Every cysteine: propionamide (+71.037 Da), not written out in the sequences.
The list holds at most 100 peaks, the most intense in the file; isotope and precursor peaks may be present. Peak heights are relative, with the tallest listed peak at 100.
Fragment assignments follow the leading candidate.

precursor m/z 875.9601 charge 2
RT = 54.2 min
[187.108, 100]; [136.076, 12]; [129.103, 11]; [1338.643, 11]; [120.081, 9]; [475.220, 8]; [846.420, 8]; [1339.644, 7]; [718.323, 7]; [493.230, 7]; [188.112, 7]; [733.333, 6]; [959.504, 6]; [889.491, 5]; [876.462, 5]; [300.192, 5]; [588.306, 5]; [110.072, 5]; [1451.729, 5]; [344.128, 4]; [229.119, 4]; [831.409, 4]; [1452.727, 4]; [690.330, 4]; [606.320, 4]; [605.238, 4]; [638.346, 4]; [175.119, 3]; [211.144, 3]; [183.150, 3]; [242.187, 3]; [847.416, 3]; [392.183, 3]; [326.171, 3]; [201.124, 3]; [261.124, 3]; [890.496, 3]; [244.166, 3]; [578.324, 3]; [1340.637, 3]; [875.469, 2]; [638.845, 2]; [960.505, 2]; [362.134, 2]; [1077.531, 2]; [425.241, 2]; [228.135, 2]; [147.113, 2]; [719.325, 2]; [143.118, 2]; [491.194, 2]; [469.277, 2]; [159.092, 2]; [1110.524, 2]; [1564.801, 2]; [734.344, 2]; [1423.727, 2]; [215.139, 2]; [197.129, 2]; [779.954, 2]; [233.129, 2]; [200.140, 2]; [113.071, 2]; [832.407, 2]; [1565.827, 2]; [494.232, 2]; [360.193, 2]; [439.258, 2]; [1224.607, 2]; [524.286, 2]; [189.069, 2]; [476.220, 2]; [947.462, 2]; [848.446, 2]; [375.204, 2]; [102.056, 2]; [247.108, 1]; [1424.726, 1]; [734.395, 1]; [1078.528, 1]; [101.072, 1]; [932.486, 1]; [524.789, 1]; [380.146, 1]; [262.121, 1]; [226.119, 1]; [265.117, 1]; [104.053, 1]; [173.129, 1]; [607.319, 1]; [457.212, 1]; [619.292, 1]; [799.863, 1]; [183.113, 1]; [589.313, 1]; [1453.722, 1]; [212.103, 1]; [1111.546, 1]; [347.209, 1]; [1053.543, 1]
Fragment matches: 104.05 is Imm-M, 120.08 is Imm-F, 136.08 is Imm-Y, 183.15 is internal IP-CO, 187.11 is y2, 188.11 is y2+i, 197.13 is internal TL-H2O, 201.12 is a2, 211.14 is internal IP, 215.14 is internal TL, 228.14 is internal GGI, 229.12 is b2, 242.19 is internal LK, 247.11 is internal YT-H2O, 262.12 is internal FGG, 265.12 is internal YT, 300.19 is y3, 344.13 is internal PMD, 362.13 is internal DYT-H2O, 375.20 is internal FGGI, 380.15 is internal DYT, 392.18 is b3, 475.22 is b4-H2O, 476.22 is b4-H2O+i, 491.19 is internal PMDF, 493.23 is b4, 494.23 is b4+i, 578.32 is a5, 588.31 is b5-H2O, 589.31 is b5-H2O+i, 605.24 is internal PMDFGG, 606.32 is b5, 607.32 is b5+i, 1077.53 is b9, 1078.53 is b9+i, 1224.61 is b10, 1338.64 is b12, 1339.64 is b12+i, 1340.64 is b12+2i, 1423.73 is a13, 1424.73 is a13+i, 1451.73 is b13, 1452.73 is b13+i, 1453.72 is b13+2i, 1564.80 is b14
Peptide matches:
#1 LDYTLKPMDFGGIIPA (almost certain, 99%)
Elemental formula: C82H127N17O23S | Monoisotopic mass: 1749.9011 Da | Cleavages seen: 9 of 15 | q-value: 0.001 | Measured neutral mass: 1749.906 Da | Cleavage: one end was not made by the enzyme

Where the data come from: The proteins were cleaved with trypsin. The mass spectrometer was Q Exactive.